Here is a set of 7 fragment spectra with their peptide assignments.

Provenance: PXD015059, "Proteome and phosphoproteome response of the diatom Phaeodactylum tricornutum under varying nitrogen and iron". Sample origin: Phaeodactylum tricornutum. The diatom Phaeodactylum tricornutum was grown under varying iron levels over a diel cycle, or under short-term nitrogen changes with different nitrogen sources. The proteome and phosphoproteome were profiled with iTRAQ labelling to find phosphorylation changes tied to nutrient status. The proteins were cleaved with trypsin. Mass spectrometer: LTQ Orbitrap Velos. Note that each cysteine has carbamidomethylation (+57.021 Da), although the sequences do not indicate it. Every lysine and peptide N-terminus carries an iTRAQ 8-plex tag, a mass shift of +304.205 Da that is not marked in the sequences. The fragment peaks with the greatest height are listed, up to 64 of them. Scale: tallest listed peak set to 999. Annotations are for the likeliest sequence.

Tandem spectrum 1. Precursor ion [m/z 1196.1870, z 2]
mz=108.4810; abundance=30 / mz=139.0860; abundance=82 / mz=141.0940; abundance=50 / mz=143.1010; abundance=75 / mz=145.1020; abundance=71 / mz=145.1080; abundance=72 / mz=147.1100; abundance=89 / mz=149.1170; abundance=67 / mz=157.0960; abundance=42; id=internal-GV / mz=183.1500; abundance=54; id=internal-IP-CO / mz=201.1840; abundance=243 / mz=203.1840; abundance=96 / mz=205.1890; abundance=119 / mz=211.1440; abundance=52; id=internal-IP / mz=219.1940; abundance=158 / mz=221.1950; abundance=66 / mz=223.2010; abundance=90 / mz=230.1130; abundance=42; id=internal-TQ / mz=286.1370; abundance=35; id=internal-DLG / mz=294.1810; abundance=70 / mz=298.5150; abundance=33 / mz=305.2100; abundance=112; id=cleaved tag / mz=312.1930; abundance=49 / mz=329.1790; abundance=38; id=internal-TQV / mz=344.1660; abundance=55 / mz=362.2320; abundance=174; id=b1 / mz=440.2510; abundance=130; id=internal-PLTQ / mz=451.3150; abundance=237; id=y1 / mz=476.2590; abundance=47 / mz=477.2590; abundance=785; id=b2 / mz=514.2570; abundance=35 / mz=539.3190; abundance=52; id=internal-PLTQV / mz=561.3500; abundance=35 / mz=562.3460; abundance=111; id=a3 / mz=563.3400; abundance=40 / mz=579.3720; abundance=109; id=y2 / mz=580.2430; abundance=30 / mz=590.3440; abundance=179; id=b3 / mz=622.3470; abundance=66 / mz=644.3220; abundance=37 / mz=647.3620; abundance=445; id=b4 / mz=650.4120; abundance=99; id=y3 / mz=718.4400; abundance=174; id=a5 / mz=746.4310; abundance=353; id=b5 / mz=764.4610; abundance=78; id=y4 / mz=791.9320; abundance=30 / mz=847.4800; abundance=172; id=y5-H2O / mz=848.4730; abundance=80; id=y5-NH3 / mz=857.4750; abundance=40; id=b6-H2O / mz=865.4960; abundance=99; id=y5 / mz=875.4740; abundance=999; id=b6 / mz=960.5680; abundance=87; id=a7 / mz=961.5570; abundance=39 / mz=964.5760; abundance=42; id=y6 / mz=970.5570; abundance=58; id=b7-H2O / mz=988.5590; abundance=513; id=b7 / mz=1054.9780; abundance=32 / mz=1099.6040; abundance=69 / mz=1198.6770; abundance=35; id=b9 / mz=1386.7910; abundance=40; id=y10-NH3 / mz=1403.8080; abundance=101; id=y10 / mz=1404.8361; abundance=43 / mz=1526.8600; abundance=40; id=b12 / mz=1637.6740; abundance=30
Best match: GDLGVEIPLTQVTNAQK 0.99
Modifications: only the fixed ones
Chemical formula: C91[13C]14H179N27[15N]2O33
Monoisotopic mass: 2390.3630 Da
Protein: Pyruvate kinase (PTTT1_LOCUS31944, A0A8J9SCH0)
Protein's organism: Phaeodactylum tricornutum

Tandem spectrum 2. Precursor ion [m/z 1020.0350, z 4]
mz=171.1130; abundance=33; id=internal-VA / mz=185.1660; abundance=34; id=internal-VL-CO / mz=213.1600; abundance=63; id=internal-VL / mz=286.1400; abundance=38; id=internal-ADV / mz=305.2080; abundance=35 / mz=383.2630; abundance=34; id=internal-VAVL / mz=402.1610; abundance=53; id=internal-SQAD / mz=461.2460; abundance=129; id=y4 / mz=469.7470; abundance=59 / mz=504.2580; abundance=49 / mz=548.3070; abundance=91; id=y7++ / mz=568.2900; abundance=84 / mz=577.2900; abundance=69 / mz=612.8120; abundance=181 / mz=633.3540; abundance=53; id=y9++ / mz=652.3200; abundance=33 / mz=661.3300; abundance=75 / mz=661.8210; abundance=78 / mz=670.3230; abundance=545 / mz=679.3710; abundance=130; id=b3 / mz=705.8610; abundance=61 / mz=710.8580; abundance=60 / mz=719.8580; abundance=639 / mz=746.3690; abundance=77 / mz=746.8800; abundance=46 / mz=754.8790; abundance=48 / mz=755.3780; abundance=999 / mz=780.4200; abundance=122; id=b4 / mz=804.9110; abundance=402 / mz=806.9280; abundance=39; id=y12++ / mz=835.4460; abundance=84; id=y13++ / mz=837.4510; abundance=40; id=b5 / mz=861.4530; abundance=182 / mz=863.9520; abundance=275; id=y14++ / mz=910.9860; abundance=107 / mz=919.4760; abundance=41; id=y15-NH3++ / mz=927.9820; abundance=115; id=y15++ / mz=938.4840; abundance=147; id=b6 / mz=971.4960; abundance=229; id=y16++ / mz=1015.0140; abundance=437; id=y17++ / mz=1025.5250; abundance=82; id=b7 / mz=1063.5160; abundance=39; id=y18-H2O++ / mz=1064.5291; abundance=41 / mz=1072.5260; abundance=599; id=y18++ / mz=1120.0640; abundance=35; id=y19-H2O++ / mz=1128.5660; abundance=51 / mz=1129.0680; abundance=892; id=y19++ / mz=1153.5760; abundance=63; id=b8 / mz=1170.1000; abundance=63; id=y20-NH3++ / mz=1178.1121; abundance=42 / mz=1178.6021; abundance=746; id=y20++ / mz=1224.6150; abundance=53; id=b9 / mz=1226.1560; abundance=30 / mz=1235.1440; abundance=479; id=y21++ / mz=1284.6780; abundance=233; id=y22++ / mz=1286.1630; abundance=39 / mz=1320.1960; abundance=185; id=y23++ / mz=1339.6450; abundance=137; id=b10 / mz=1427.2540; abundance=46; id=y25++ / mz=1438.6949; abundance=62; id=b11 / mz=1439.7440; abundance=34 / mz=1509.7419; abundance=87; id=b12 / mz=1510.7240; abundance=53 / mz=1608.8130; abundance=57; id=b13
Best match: NM[+15.9949]ITGTSQADVAVLVIDSSQGGFEAGISKDGQTR 0.99
Modifications: oxidation on M2
Chemical formula: C158[13C]14H286N48[15N]2O61S
Monoisotopic mass: 4076.0946 Da
Protein: Elongation factor 1 alpha (Q5EUA2)
Protein's organism: Phaeodactylum tricornutum

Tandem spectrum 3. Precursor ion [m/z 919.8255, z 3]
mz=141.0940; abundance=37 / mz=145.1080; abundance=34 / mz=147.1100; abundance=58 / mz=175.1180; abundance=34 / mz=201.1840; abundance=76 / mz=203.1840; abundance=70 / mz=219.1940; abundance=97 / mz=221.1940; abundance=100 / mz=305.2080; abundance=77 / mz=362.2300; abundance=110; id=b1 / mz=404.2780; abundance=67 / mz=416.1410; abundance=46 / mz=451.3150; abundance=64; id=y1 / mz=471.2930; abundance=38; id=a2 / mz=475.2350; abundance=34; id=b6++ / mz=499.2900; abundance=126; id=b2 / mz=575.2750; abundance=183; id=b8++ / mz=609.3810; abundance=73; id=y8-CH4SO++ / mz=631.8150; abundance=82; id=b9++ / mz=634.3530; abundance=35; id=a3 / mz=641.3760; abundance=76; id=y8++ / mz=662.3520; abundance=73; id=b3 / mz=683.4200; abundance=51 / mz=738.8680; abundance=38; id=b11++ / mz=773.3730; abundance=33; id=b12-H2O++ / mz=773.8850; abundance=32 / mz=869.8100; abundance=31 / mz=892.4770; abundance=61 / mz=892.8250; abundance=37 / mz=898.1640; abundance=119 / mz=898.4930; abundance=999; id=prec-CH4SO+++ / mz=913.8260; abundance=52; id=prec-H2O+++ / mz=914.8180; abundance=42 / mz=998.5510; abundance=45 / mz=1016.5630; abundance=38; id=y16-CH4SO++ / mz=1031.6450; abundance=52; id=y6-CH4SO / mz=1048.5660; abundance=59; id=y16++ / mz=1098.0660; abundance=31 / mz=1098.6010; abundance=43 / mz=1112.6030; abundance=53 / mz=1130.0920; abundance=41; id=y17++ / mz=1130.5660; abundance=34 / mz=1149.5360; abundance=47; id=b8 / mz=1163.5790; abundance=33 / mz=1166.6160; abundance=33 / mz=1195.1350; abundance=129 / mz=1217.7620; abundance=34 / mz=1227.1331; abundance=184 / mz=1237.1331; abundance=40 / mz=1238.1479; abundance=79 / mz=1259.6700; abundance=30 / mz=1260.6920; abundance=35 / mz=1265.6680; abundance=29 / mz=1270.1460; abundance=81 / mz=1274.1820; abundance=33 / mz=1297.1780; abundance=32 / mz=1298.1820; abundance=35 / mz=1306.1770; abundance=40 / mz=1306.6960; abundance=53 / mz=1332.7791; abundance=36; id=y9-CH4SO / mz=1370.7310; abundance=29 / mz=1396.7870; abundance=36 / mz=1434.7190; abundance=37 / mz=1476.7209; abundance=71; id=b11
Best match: GHYTEGAELVDSVM[+15.9949]EVIRK 0.99
Modifications: oxidation on M14
Chemical formula: C106[13C]14H197N31[15N]2O38S
Monoisotopic mass: 2756.4628 Da

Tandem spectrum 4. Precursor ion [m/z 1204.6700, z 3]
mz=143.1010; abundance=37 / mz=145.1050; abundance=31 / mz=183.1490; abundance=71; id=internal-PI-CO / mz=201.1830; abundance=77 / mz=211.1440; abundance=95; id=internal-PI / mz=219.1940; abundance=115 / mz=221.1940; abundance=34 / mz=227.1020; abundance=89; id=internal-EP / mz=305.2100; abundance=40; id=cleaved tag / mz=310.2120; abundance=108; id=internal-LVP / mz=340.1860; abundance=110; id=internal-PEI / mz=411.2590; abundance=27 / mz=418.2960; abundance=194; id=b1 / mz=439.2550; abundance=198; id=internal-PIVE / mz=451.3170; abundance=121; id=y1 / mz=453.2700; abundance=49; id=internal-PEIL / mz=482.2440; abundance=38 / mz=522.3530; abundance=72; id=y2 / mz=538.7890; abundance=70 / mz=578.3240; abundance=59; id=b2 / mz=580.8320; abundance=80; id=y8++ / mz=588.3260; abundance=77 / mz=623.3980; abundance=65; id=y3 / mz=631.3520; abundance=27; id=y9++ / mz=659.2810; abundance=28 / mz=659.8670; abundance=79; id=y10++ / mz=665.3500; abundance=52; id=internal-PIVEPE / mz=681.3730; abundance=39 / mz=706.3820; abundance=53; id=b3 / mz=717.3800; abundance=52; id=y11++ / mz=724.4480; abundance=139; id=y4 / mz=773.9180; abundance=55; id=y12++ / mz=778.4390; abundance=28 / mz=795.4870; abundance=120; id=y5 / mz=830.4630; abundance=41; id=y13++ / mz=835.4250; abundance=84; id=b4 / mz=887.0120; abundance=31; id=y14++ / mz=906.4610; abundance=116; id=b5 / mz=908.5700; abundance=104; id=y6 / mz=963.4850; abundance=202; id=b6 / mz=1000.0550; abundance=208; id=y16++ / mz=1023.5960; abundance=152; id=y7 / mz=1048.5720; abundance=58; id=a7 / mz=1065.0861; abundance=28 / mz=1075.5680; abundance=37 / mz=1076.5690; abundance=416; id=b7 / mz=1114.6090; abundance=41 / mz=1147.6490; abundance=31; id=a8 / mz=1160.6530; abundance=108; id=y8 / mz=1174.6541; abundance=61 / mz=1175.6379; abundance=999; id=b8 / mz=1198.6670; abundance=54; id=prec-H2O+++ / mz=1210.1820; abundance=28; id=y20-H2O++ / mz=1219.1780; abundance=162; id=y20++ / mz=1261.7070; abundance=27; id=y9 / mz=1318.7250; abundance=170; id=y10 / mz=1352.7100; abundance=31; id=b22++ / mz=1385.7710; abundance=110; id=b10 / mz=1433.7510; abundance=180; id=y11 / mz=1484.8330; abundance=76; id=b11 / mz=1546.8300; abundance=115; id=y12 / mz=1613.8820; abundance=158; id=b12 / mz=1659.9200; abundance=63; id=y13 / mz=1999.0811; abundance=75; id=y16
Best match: ICQEAGLVPIVEPEILIDGTHDLATTAK 0.99
Modifications: only the fixed ones
Chemical formula: C146[13C]14H267N39[15N]2O50S
Monoisotopic mass: 3610.9742 Da
Protein: Fructose-bisphosphate aldolase (FbaC5, B7GE67)
Protein's organism: Phaeodactylum tricornutum

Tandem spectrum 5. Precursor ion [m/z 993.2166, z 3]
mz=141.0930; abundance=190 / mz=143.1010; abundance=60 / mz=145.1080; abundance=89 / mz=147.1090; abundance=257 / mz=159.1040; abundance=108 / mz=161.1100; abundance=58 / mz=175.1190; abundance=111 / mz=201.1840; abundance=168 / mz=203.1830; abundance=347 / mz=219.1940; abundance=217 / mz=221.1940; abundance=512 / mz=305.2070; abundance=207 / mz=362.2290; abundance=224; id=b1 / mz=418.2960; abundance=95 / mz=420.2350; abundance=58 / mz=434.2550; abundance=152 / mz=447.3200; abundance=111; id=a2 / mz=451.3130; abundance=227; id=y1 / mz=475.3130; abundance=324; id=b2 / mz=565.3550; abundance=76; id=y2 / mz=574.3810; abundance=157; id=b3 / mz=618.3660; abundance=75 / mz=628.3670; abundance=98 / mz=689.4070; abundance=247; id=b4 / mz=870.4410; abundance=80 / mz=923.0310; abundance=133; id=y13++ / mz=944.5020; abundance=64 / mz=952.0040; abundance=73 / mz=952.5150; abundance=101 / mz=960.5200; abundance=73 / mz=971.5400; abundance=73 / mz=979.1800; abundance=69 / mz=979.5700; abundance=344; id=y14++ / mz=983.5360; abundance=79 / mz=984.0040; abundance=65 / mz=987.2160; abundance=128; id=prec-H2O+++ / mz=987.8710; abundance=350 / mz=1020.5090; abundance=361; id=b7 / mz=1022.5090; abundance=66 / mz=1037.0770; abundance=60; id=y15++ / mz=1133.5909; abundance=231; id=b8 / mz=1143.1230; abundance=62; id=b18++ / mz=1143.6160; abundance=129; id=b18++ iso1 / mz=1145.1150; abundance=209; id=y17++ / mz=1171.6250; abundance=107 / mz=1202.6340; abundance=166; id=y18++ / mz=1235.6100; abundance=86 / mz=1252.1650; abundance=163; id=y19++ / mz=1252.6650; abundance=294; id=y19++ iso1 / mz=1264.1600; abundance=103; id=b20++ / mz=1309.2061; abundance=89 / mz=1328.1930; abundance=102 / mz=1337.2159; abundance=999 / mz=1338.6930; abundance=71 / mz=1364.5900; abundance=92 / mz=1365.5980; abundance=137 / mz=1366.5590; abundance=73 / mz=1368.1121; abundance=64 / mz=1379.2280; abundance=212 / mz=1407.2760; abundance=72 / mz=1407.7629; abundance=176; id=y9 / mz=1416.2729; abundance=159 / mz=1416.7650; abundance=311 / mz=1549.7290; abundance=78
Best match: GIVDSEDLPLNISRETLQQNK 0.99
Modifications: only the fixed ones
Chemical formula: C114[13C]14H217N35[15N]2O43
Monoisotopic mass: 2976.6341 Da
Protein: Histidine kinase/HSP90-like ATPase domain-containing protein (PHATRDRAFT_55230, B7GES3)
Protein's organism: Phaeodactylum tricornutum

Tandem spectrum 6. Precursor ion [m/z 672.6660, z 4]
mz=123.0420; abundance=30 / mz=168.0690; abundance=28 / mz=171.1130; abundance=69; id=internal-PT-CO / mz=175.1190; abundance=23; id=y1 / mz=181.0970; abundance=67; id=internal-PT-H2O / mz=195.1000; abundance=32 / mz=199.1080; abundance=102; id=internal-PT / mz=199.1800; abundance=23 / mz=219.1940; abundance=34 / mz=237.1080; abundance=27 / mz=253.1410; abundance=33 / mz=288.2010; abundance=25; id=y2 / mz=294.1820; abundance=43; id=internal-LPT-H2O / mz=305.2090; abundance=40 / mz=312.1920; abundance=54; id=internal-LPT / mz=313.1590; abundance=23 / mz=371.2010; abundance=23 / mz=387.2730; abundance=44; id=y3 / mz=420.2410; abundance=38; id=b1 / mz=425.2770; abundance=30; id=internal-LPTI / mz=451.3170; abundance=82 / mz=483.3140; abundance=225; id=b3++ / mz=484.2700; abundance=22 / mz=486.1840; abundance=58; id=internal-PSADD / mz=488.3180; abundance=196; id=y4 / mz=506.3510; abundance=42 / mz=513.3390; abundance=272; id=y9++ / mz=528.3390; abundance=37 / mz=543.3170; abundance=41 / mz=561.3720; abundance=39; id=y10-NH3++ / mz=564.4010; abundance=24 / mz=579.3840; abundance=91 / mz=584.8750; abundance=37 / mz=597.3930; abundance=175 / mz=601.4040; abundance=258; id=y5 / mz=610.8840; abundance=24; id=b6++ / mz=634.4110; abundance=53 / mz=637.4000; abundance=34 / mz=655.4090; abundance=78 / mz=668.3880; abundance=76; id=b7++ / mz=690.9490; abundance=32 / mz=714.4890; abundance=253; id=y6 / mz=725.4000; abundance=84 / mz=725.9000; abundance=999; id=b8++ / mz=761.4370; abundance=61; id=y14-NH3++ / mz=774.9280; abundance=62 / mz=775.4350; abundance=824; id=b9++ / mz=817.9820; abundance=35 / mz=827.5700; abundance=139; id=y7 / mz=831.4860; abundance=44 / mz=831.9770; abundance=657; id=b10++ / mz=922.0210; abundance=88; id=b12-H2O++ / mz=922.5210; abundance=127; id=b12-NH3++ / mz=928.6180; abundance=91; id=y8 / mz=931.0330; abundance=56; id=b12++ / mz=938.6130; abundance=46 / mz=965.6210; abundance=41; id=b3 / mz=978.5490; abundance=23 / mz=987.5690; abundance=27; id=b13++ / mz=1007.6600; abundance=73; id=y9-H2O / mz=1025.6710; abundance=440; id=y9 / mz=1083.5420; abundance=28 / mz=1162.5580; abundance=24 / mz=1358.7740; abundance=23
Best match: DKLPSADDVLPTIILTVLR 0.90
Modifications: only the fixed ones
Chemical formula: C108[13C]14H211N29[15N]2O35
Monoisotopic mass: 2686.6094 Da
Protein: VPS9 domain-containing protein (PTTT1_LOCUS26865, A0A8J9SAQ3)
Protein's organism: Phaeodactylum tricornutum

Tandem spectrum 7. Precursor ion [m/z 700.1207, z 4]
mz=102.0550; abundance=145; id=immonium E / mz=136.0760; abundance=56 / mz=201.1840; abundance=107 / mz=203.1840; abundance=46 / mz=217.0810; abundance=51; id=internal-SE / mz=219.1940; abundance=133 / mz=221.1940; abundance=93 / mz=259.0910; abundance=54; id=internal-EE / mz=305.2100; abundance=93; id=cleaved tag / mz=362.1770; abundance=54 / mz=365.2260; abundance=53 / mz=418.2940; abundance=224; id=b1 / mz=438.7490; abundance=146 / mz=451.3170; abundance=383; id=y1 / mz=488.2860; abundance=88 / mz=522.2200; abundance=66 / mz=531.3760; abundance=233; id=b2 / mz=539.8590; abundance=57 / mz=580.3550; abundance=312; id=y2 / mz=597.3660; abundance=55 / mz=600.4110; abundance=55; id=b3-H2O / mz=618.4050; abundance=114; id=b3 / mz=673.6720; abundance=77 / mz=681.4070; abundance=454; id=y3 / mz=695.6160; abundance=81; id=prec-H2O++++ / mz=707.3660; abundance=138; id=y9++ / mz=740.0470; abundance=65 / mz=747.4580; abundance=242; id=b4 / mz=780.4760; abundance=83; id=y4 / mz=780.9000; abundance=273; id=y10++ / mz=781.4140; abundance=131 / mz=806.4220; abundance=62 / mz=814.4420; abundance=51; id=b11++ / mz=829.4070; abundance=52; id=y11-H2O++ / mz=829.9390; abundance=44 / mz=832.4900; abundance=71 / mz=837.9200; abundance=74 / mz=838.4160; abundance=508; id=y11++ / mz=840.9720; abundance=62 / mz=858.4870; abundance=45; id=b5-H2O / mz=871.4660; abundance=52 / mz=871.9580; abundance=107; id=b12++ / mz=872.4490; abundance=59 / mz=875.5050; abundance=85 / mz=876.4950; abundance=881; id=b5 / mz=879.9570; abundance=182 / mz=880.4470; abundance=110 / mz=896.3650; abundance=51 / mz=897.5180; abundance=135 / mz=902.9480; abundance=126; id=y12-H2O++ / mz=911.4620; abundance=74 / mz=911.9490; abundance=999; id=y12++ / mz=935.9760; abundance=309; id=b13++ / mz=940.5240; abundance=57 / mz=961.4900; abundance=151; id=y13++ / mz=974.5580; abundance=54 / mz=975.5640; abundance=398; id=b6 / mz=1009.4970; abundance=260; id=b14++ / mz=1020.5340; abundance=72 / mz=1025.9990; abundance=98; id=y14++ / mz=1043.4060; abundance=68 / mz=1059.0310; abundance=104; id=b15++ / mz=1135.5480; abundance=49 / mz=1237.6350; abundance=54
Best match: LLSEEVFDFSRDQM[+15.9949]VTEK 0.99
Modifications: oxidation on M14
Chemical formula: C109[13C]14H197N29[15N]2O40S
Monoisotopic mass: 2796.4465 Da
Protein: Exportin-1 (PTTT1_LOCUS33300, A0A8J9X6S1)
Protein's organism: Phaeodactylum tricornutum